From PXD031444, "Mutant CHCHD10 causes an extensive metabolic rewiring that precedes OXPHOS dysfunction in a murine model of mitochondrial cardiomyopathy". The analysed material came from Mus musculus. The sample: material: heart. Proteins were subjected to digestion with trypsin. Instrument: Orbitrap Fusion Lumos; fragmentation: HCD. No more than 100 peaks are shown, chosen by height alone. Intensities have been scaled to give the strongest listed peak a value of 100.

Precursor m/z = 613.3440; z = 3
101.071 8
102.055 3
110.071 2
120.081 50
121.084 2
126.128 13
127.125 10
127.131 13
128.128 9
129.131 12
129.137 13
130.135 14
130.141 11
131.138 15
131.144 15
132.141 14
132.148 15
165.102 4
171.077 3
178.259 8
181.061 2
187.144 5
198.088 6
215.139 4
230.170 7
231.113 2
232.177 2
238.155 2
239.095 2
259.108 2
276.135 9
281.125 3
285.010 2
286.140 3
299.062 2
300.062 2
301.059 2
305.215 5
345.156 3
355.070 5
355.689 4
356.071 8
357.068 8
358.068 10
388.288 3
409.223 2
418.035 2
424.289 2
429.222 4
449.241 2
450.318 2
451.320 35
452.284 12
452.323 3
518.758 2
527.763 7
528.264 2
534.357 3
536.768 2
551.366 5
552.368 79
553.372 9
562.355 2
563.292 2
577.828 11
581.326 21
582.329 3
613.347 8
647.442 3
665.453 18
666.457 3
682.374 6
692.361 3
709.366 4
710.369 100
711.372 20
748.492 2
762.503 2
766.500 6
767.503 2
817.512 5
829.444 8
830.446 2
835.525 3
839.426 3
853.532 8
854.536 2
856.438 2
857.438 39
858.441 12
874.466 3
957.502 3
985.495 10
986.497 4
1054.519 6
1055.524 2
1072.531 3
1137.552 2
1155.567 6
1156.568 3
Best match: [TMTpro]-FEEFQSTLTK[TMTpro] [0.99]
Elemental formula: C72[13C]14H134N14[15N]4O25
Precursor error: -0.9 ppm
Bond coverage: 9 of 9
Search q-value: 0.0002
Source protein: Beta-taxilin (Txlnb, Q8VBT1)
Protein's organism: Mus musculus
Precursor neutral mass: 1837.010 Da
Residues the ladder does not order: none
Matched peaks: 101.07: imm Q, 102.06: imm E, 120.08: imm F, 121.08: imm F+i, 126.13: reporter ion, 127.13: reporter ion, 127.13: reporter ion, 128.13: reporter ion, 129.13: reporter ion, 129.14: reporter ion, 130.14: reporter ion, 130.14: reporter ion, 131.14: reporter ion, 131.14: reporter ion, 132.14: reporter ion, 132.15: reporter ion, 187.14: internal-TL-CO, 215.14: internal-TL, 276.14: internal-FQ, 305.22: cleaved tag, 424.29: a1, 451.32: y1, 452.28: b1, 452.32: y1+i, 534.36: y2-H2O, 552.37: y2, 553.37: y2+i, 581.33: b2, 582.33: b2+i, 613.35: p(3+), 647.44: y3-H2O, 665.45: y3, 666.46: y3+i, 682.37: a3, 692.36: b3-H2O, 710.37: b3, 711.37: b3+i, 748.49: y4-H2O, 766.50: y4, 767.50: y4+i, 829.44: a4, 830.45: a4+i, 835.53: y5-H2O, 839.43: b4-H2O, 853.53: y5, 854.54: y5+i, 857.44: b4, 858.44: b4+i, 957.50: a5, 985.50: b5, 986.50: b5+i, 1054.52: b6-H2O, 1055.52: b6-H2O+i, 1072.53: b6, 1155.57: b7-H2O, 1156.57: b7-H2O+i